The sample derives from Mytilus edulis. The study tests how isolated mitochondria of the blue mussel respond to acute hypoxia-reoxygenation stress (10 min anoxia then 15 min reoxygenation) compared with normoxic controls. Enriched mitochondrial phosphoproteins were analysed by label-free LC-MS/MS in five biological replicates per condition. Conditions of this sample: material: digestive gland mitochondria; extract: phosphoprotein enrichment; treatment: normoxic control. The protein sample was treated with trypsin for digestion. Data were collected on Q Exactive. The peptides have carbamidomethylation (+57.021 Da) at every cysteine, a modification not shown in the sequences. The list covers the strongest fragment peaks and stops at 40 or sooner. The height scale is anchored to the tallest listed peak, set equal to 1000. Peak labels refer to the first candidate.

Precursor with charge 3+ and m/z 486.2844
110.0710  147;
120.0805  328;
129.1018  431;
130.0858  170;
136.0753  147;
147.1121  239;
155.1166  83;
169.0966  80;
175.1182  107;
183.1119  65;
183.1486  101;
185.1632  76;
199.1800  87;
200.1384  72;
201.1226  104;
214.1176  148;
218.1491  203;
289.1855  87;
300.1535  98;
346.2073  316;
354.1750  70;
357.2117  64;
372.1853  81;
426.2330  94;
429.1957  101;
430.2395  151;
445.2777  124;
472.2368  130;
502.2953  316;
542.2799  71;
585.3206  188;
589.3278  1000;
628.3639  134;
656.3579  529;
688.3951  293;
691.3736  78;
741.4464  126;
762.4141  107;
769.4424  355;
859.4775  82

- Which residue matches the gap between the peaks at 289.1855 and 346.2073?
  Difference 57.0218, in line with glycine (G) (residue mass 57.0215).

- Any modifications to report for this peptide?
  Nope.

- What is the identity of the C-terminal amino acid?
  K = lysine.

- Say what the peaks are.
  147.1121 y1 +K | 218.1491 y2 +A | 289.1855 y3 +A | 346.2073 y4 +G | 445.2777 y5 +V | 502.2953 y6 +G | 589.3278 y7 +S | 688.3951 y8 +V | 357.2117 b3 +KVE | 472.2368 b4 +D | 585.3206 b5 +L | 656.3579 b6 +A | 769.4424 b7 +L | 129.1018 y1-H2O | 130.0858 y1-NH3 | 200.1384 y2-H2O | 201.1226 y2-NH3 | 628.3639 a6 | 741.4464 a7 | 214.1176 internal GVG | 300.1535 internal DLA | 429.1957 internal EDLA

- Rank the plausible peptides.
  KVEDLALVSGVGAAK (prob. 0.99)

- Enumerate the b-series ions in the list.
  b3, b4, b5, b6 and b7.

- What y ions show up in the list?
  y1, y2, y3, y4, y5, y6, y7 and y8.